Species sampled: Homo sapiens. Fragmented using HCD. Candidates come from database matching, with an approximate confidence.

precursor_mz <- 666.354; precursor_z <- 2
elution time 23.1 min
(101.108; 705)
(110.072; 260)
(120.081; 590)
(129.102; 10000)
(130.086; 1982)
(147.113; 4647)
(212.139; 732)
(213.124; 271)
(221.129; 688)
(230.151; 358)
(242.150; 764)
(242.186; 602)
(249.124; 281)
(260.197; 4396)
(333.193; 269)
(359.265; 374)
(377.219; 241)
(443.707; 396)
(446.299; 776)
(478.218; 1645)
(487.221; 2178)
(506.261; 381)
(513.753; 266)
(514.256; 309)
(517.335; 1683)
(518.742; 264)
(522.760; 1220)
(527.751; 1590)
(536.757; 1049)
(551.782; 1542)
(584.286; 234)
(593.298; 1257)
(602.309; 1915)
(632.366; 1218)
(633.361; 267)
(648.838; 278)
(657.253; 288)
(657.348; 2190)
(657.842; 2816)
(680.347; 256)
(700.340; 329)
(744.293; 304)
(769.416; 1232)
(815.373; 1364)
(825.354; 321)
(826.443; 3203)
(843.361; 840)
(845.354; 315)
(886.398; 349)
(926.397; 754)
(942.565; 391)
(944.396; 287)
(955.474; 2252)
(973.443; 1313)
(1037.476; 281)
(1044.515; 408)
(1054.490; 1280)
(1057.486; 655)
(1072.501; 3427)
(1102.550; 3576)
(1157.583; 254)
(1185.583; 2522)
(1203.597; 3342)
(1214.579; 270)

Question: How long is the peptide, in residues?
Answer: It has 12 residues.

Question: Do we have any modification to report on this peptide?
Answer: No reportable modification.

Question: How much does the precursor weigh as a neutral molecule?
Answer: Subtract 1.00728 from the m/z and multiply the result by 2: 1330.693 Da.

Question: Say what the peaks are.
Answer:
* 129.10 = y1-H2O
* 147.11 = y1
* 260.20 = y2
* 1102.55 = y10
* 1072.50 = b10
* 1203.60 = y11
* 826.44 = y8
* 657.84 = prec-NH3++
* 1185.58 = b11
* 955.47 = y9
* 657.35 = prec-H2O++
* 487.22 = b9++
* 130.09 = y1-NH3
* 602.31 = y11++
* 517.34 = y5
* 478.22 = b9-H2O++
* 527.75 = b10-H2O++
* 551.78 = y10++
* 815.37 = b7
* 973.44 = b9
* 1054.49 = b10-H2O
* 593.30 = b11++
* 769.42 = y7
* 632.37 = y6
* 536.76 = b10++
* 446.30 = y4
* 212.14 = b2-H2O
* 101.11 = a1
* 221.13 = int TF-CO
* 242.19 = y2-H2O
* 120.08 = imm F
* 1044.52 = a10
* 443.71 = b8++
* 506.26 = b4
* 359.27 = y3
* 230.15 = b2
* 886.40 = b8
* 700.34 = b6
* 249.12 = int TF
* 213.12 = b2-NH3
* 110.07 = imm H
* 377.22 = b3
* 584.29 = b11-H2O++

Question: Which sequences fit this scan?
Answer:
1. KTFEGHDASVLK (0.99)

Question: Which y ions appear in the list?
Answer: y1, y2, y3, y4, y5, y6, y7, y8, y9, y10 and y11.

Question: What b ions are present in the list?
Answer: b2, b3, b4, b6, b7, b8, b9, b10 and b11.

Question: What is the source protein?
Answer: Transducin beta-like protein 3 (TBL3, Q12788), residues 557 to 568.